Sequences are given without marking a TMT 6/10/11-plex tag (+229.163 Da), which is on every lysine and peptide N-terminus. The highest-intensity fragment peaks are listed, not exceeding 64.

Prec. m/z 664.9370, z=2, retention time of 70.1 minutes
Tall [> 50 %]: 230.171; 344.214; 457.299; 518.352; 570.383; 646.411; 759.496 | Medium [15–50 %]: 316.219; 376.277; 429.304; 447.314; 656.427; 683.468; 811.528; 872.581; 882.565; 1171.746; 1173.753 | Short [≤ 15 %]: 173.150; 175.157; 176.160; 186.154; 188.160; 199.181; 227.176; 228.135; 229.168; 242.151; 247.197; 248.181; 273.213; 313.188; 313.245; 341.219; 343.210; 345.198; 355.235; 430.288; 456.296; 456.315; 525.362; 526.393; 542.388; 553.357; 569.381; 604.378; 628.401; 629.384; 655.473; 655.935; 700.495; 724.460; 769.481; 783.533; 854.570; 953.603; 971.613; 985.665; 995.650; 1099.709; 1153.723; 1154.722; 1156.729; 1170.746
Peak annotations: 376.277: y1 +K | 447.314: y2 +A | 518.352: y3 +A | 646.411: y4 +Q | 759.496: y5 +L | 872.581: y6 +L | 985.665: y7 +I | 344.214: b1 +N | 457.299: b2 +I | 570.383: b3 +L | 683.468: b4 +L | 811.528: b5 +Q | 882.565: b6 +A | 953.603: b7 +A | 430.288: y2-NH3 | 628.401: y4-H2O | 629.384: y4-NH3 | 553.357: b3-NH3 | 316.219: a1 | 429.304: a2 | 542.388: a3 | 655.473: a4 | 783.533: a5 | 854.570: a6 | 655.935: p-H2O²⁺ | 656.427: p-NH3²⁺ | 199.181: int IL-CO | 227.176: int IL | 242.151: int LQ | 313.188: int LQA | 355.235: int LLQ | 230.171: cleaved tag
Best candidate: NILLQAAK (confidence 99%)
Mods: only the fixed ones
Elemental formula: C55[13C]8H111N13[15N]2O15
Calculated mass: 1327.8593 Da
Precursor mass error: +0.1 ppm
Backbone bonds with an ion: 7 of 7
Protein: S-methyl-5'-thioadenosine phosphorylase (Mtap, Q9V813)

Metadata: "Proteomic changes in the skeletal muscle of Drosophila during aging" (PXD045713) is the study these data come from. The sample was taken from Drosophila melanogaster. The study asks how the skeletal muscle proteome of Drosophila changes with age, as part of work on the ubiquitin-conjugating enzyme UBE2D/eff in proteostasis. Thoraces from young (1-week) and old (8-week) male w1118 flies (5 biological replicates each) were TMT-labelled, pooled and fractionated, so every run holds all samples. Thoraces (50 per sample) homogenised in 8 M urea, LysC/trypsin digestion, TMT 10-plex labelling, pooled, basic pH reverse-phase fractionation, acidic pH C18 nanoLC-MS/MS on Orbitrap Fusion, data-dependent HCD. Conditions of this sample: run type: fraction series; strain: w1118; material: thorax (skeletal muscle), male; mixed conditions: age 1 week and 8 weeks; fraction: 14. For digestion, trypsin was used. Fragmentation was carried out by HCD, with Orbitrap Fusion as the instrument.